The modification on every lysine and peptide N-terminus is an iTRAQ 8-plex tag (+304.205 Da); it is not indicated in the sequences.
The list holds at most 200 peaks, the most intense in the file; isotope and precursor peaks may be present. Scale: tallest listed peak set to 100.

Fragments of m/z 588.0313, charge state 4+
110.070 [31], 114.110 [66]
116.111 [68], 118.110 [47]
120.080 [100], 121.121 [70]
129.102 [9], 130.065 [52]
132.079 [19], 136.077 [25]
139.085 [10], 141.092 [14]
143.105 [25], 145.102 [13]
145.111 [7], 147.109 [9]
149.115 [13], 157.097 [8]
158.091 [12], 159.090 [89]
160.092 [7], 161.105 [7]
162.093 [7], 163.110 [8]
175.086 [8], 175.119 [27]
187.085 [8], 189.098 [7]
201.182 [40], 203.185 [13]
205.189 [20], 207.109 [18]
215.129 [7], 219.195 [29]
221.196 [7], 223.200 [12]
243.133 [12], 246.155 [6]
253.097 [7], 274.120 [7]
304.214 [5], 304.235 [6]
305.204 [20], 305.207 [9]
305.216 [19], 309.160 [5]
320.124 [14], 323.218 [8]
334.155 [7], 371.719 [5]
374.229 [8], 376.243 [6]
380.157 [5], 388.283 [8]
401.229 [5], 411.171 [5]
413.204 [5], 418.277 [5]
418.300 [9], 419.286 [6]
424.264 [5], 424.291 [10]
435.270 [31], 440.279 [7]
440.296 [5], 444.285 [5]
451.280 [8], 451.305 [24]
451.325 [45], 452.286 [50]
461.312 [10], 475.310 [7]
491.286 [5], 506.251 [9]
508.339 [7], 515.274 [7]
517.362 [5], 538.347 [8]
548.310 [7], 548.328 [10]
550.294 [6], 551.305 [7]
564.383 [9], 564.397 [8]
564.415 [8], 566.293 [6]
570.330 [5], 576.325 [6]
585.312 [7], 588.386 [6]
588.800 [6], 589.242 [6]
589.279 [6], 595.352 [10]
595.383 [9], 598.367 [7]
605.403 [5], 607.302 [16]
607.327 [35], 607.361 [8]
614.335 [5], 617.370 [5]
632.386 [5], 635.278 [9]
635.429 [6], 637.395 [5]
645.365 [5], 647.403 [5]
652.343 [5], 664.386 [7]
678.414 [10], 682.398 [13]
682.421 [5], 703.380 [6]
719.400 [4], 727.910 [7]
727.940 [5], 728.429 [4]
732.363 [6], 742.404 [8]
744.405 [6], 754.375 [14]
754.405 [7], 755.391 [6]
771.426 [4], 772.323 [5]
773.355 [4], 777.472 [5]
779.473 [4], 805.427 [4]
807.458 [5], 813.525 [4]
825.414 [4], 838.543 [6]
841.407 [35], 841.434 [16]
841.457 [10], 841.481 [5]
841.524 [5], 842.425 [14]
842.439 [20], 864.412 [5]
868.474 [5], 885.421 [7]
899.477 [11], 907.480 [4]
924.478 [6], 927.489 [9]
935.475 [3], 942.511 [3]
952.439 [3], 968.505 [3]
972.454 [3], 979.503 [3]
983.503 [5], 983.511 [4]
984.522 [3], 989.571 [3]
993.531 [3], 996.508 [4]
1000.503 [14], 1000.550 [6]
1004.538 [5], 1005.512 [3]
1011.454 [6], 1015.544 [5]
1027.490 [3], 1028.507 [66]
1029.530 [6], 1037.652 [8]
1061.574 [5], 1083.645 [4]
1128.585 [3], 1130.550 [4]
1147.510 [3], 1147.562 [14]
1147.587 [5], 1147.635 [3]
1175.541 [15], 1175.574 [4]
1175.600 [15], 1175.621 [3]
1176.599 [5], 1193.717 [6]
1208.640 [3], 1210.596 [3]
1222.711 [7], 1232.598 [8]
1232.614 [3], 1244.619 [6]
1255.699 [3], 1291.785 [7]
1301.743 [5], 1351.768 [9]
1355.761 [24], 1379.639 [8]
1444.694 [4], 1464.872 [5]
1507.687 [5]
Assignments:
- 110.07: Imm-H
- 114.11: reporter
- 116.11: reporter
- 118.11: reporter
- 121.12: reporter
- 158.09: y1-NH3+
- 159.09: Imm-W
- 160.09: Imm-W isotope
- 175.12: y1+
- 320.12: internal FGD
- 413.20: b4-NH3++
- 435.27: y3+
- 461.31: b1+
- 506.25: b6-NH3++
- 550.29: y4+
- 598.37: b2+
- 607.33: y5+
- 754.38: y6+
- 825.41: b4-NH3+
- 841.41: y7+
- 842.44: b4+
- 899.48: b5+
- 1000.50: a6+
- 1028.51: b6+
- 1175.57: b7+
- 1444.69: b9-CH4SO+
- 1507.69: y12+
Match: RHEDGEFWM(ox)SFGDFLR [near certain]
PTMs: oxidation on M9
Molecular formula: C99[13C]7H149N28[15N]O30S
Monoisotopic mass: 2348.0951 Da
Precursor mass error: +0.4 ppm
Bond coverage: 12 of 15
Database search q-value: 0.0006
Taxon: Felis catus
Residues the ladder does not order: E3-D4, W8-M9, F14-L15

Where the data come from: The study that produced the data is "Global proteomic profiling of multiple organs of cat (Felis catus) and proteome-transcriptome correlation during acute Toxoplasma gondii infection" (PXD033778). The sample comes from Felis catus. Cats were orally infected with Toxoplasma gondii PRU cysts or given PBS, and six organs were harvested on day 7 post-infection. iTRAQ 8-plex proteomics compared infected and control cats in each organ. The sample: time: 7 days post-infection. The digestion used trypsin. Source instrument: TripleTOF 5600.